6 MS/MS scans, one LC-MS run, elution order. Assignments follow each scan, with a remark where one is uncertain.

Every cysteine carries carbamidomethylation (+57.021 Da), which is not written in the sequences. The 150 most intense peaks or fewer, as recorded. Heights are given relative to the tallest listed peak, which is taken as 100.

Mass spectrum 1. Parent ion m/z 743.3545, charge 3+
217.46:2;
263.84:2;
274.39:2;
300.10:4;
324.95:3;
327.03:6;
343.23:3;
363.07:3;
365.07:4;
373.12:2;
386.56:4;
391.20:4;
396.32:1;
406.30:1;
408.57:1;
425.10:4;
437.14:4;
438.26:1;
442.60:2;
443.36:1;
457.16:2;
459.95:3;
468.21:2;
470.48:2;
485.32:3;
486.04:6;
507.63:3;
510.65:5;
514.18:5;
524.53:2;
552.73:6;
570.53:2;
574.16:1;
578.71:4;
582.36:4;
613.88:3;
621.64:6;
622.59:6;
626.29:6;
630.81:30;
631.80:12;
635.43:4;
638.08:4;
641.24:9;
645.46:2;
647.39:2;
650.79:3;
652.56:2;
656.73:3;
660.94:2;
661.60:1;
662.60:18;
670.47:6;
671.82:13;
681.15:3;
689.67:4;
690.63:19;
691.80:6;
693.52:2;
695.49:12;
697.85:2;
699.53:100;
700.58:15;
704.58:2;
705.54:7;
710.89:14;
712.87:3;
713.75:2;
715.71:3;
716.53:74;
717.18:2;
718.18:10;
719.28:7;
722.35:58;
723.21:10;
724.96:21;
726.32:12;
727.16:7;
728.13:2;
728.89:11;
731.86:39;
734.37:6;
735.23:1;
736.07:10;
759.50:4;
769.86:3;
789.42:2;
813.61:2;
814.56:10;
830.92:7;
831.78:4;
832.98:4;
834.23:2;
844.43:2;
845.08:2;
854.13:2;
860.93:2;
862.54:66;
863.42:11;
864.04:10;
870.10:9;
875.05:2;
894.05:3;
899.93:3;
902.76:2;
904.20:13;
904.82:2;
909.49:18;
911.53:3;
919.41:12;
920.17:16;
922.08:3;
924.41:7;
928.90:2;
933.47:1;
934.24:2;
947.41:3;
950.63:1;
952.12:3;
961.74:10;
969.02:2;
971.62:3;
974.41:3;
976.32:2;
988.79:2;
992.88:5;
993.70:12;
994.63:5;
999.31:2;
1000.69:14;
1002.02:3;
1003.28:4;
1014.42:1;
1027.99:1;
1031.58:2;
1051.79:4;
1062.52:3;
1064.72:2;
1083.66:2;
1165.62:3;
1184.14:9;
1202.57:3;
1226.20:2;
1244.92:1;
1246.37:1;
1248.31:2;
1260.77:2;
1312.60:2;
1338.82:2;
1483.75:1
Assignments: 726.32 = y7; 582.36 = y12++; 1260.77 = y13; 699.53 = y14++; 862.54 = y17++; 919.41 = y18++; 662.60 = y19+++; 695.49 = y20+++; 391.20 = b4; 716.53 = b7; 1202.57 = b11; 690.63 = y14-H2O++; 727.16 = y7 isotope
Proposed sequence: GSVM(ox)NPNDHPHGGGEGRAPIGR
Match probability: 99%
Alternatives: none
Modifications: oxidation on M4
Bonds covered: 10 of 21

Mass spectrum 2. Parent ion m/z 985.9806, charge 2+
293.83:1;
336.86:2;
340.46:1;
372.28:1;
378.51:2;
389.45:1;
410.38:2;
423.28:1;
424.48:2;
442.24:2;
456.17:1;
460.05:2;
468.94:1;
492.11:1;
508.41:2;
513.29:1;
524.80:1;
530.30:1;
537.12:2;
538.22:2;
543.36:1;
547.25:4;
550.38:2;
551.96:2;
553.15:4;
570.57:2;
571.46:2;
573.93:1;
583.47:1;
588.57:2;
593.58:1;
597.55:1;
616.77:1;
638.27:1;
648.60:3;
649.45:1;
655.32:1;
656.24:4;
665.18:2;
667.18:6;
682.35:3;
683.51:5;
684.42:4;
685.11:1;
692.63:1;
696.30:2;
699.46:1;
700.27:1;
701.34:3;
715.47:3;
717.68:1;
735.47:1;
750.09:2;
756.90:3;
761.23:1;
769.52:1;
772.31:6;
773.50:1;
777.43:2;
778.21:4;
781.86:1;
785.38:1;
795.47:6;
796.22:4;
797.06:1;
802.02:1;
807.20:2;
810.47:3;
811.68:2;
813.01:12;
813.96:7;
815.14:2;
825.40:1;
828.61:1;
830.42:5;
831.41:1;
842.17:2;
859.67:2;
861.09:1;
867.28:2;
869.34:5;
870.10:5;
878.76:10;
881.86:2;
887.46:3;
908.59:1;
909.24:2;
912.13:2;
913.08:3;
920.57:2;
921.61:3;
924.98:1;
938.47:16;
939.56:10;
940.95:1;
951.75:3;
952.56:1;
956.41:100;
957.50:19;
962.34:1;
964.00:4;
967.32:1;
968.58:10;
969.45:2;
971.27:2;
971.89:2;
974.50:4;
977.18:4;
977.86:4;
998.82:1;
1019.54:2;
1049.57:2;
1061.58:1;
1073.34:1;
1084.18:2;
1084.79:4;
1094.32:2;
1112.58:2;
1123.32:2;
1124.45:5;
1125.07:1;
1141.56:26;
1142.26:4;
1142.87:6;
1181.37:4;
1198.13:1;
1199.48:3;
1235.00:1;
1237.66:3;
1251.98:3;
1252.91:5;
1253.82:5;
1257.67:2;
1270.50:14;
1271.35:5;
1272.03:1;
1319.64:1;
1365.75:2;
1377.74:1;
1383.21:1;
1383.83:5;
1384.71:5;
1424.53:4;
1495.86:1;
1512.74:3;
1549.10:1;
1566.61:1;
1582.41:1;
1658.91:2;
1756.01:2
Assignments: 547.25 = y5; 715.47 = y7; 772.31 = y8; 956.41 = y10; 1141.56 = y12; 1270.50 = y13; 1383.83 = y14; 1512.74 = y15; 1756.01 = y17; 878.76 = y17++; 701.34 = b6; 830.42 = b7; 887.46 = b8; 1199.48 = b11; 1424.53 = b14; 938.47 = y10-H2O; 1124.45 = y12-NH3; 1365.75 = y14-H2O; 813.01 = b7-NH3; 869.34 = b8-H2O; 1181.37 = b11-H2O; 773.50 = y8 isotope; 831.41 = b7 isotope; 939.56 = y10-H2O isotope; 957.50 = y10 isotope; 1271.35 = y13 isotope; 1384.71 = y14 isotope
Proposed sequence: TNENEIEGKPSGPASAQNK
Match probability: 99%
Alternatives: none
Modifications: none
Bonds covered: 10 of 18

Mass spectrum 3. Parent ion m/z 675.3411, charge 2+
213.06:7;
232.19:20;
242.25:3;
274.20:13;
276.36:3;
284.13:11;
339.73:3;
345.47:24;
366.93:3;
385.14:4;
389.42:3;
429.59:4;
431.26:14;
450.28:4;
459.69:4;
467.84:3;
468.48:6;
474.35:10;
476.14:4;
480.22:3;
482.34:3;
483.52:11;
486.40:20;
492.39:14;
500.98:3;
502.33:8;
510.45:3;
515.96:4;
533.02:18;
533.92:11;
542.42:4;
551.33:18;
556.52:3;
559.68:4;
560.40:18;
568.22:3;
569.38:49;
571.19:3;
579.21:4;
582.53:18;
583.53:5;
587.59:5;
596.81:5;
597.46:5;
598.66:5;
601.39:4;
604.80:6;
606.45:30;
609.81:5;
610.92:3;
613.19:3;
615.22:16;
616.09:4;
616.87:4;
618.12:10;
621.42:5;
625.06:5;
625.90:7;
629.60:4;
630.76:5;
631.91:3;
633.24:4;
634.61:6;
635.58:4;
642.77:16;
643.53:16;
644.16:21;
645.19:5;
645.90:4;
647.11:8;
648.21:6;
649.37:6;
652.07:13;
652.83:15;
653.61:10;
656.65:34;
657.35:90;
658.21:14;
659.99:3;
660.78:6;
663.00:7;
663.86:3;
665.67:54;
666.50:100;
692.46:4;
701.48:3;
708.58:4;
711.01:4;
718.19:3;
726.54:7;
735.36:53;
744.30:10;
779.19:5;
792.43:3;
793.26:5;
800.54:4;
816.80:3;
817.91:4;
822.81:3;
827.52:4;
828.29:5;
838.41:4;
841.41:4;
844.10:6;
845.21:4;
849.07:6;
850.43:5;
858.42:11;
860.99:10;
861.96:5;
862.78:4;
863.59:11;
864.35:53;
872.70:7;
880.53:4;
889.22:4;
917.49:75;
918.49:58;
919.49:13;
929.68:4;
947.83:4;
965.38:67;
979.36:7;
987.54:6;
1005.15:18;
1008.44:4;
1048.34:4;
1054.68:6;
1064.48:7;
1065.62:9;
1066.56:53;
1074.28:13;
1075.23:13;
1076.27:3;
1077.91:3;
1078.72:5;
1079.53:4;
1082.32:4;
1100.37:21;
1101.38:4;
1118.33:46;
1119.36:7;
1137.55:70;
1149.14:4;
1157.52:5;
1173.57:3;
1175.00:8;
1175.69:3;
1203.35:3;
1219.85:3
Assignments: 232.19 = y2; 345.47 = y3; 492.39 = y4; 606.45 = y5; 735.36 = y6; 864.35 = y7; 965.38 = y8; 483.52 = y8++; 1066.56 = y9; 1137.55 = y10; 569.38 = y10++; 284.13 = b3; 486.40 = b5; 615.22 = b6; 744.30 = b7; 858.42 = b8; 1118.33 = b10; 1175.69 = b11; 841.41 = b8-NH3; 987.54 = b9-H2O; 474.35 = y4-H2O or y8-H2O++; 666.50 = precursor-H2O++; 616.09 = b6 isotope; 1119.36 = b10 isotope
Proposed sequence: VIATTEENM(ox)IGR
Match probability: 99%
Alternatives: none
Modifications: oxidation on M9
Bonds covered: 10 of 11

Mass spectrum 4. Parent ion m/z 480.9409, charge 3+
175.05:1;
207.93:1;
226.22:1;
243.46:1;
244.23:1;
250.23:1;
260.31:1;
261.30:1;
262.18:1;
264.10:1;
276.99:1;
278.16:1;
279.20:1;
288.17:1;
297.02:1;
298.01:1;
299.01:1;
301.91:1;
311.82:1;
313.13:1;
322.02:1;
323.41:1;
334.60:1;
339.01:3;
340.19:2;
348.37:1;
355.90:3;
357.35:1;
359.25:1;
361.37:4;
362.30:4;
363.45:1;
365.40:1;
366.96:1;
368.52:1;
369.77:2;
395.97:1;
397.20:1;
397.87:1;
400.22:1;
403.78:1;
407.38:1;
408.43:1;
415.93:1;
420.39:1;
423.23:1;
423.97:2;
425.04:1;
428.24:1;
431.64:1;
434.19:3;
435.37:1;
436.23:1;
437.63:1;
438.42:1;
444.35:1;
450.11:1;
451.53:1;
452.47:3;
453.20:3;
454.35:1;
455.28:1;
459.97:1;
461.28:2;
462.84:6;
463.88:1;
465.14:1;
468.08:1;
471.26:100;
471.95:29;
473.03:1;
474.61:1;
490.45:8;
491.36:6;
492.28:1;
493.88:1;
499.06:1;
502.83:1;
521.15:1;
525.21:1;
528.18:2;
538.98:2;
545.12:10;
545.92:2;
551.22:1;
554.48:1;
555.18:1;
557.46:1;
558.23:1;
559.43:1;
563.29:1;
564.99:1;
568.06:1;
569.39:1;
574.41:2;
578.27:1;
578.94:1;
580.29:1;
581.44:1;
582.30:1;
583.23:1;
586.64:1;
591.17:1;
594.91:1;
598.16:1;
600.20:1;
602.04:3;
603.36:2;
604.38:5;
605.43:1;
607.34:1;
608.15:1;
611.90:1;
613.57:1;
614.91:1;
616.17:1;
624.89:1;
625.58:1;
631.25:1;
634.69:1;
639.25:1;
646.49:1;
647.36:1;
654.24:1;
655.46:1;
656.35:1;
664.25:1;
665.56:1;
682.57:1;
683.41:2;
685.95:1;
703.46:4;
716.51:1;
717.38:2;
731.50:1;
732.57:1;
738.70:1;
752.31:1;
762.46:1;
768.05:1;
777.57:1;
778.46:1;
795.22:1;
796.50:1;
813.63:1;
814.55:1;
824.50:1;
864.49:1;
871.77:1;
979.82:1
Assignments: 703.46 = y6; 434.19 = b8++
Proposed sequence: KAVDNPLELSNLK
Match probability: 90%
Alternatives: none
Modifications: none
Bonds covered: 2 of 12

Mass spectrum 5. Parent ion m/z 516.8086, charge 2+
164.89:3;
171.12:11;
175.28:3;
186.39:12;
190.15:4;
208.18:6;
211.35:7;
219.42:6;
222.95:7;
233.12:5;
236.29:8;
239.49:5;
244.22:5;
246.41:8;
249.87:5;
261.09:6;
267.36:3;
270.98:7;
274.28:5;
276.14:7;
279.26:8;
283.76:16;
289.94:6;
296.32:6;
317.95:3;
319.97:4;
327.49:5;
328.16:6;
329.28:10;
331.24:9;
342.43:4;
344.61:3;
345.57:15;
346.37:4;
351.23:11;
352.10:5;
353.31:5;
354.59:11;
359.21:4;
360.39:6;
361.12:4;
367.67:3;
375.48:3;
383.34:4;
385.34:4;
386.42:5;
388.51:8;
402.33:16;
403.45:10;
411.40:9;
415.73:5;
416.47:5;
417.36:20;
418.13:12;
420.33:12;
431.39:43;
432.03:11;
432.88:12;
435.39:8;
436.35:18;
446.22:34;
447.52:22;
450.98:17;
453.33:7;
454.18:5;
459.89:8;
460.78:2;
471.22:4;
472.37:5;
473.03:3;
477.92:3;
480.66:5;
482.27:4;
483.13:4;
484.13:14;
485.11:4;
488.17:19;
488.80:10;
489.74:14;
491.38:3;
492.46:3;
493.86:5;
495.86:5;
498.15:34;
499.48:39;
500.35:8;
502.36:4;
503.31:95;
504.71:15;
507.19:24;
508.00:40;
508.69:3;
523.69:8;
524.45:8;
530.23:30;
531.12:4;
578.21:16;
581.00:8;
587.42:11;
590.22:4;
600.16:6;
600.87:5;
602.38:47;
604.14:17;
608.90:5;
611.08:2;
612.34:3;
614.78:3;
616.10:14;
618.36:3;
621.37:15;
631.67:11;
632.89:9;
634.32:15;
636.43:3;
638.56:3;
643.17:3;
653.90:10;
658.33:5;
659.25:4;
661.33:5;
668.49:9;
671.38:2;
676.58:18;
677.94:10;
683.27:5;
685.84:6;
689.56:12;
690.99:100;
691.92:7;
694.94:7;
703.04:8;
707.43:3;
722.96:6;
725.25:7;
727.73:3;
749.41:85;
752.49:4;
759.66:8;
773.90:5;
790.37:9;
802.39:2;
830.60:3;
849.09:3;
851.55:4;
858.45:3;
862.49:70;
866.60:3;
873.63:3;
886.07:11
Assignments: 446.22 = y4; 503.31 = y5; 602.38 = y6; 749.41 = y7; 862.49 = y8; 171.12 = b2; 431.39 = b4; 530.23 = b5; 587.42 = b6; 658.33 = b7; 508.00 = precursor-H2O++; 531.12 = b5 isotope
Proposed sequence: GIIFVGAEVK
Match probability: 99%
Alternatives: none
Modifications: none
Bonds covered: 6 of 9

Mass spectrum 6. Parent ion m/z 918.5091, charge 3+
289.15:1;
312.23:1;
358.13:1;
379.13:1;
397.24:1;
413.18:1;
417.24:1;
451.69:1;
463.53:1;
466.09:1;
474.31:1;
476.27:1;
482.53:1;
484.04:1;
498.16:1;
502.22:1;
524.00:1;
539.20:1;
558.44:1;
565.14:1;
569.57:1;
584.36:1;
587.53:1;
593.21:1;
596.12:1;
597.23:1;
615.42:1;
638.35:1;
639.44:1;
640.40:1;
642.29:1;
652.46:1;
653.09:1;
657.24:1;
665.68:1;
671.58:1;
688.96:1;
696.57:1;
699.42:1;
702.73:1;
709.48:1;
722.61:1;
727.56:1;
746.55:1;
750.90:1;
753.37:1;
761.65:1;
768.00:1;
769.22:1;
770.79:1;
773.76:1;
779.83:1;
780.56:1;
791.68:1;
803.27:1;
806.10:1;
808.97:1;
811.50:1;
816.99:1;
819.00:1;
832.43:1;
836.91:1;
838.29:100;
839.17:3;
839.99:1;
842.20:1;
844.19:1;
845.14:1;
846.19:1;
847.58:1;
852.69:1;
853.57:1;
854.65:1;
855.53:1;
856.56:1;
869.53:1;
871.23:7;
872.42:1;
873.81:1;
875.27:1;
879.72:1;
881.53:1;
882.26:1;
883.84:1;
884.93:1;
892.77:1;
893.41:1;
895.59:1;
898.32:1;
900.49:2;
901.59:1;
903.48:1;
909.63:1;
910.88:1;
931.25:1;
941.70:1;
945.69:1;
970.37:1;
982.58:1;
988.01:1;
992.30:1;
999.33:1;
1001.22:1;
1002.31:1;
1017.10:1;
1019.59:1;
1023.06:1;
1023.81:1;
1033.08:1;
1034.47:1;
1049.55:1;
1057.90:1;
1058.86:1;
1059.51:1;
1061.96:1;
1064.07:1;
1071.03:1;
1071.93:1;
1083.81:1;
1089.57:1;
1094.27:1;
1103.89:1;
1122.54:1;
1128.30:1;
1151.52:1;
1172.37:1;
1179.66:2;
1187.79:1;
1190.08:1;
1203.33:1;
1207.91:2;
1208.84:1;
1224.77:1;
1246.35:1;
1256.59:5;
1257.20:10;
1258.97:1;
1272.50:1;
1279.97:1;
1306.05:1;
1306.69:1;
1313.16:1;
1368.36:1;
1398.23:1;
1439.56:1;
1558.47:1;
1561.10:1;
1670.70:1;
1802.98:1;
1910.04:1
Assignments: 1256.59 = y29++; 838.29 = y29+++; 871.23 = y30+++
Proposed sequence: AAVPGGGGAAALVGAVGTALAGM(ox)VGNLTTGKK
Match probability: 60%
Alternatives: none

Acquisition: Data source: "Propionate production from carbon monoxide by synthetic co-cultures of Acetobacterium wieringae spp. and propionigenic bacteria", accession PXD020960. Organisms in this study: Acetobacterium wieringae and Anaerotignum neopropionicum DSM 3847. Sample conditions: strain: Acetobacterium wieringae strain JM + Anaerotignum neopropionicum DSM 3847; material: cell pellet; treatment: carbon monoxide with 20 mM acetate; medium: basal medium with 1 mM formate, 0.1 g/L yeast extract, 20 mM acetate, CO/N2/CO2 (50:30:20) headspace; time: day 15; extract: SDS lysate, in-gel trypsin digest; fraction: gel slice 1. Proteolysis was carried out with trypsin. The mass spectrometer used was LTQ Orbitrap, with CID as the fragmentation method. Expect fragment mass errors of up to 0.5 m/z.